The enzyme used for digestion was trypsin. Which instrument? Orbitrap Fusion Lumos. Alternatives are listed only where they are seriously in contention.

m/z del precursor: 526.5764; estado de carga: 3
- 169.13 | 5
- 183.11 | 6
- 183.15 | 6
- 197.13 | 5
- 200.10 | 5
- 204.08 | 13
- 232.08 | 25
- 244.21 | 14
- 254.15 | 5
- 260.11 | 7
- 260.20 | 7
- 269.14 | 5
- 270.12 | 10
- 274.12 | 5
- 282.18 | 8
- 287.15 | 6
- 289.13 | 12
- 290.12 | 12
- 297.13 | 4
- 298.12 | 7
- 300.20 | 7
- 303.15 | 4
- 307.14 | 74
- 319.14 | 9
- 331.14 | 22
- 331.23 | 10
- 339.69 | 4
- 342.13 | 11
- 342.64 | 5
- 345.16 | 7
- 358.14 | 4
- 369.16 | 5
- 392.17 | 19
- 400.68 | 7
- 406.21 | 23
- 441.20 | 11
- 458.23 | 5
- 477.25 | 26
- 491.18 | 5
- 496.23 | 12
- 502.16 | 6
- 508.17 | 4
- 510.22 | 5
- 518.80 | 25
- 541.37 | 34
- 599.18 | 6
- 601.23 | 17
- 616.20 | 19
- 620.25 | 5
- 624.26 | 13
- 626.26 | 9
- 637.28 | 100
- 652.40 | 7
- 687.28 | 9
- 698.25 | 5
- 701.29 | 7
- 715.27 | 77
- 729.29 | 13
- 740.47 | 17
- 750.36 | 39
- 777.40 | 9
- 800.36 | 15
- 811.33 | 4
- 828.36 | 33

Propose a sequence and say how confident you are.
1) VPEDC(cam)NIIC(cam)AVC(cam)K	almost certain

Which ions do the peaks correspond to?
y2+: 307.14
y3+: 406.21
y4+: 477.25
y5+: 637.28
y5++: 319.14
y6+: 750.36
b2+: 197.13
b4+: 441.20
b5+: 601.23
b6+: 715.27
b7+: 828.36
y2-H2O+: 289.13
y5-NH3+: 620.25
b6-NH3+: 698.25
b7-NH3+: 811.33
a2+: 169.13
a6+: 687.28
a7+: 800.36
int. C(cam)A-CO: 204.08
int. C(cam)A: 232.08
int. VC(cam): 260.11
int. IC(cam): 274.12
int. C(cam)AV: 331.14
int. PED: 342.13
int. IC(cam)A: 345.16
int. C(cam)AVC(cam): 491.18
int. PEDC(cam): 502.16
int. PEDC(cam)N: 616.20
int. PEDC(cam)NI: 729.29

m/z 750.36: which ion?
That's y6+ at m/z 750.36, in other words the last 6 residues (ICAVCK), charge 1+.

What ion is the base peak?
m/z 637.28 represents y5+, namely the last 5 residues (CAVCK), charge 1+.

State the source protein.
Aldehyde-alcohol dehydrogenase 2 (ADH2, Q24803), residues 327 to 339; it is shared, with other genes numbering 2.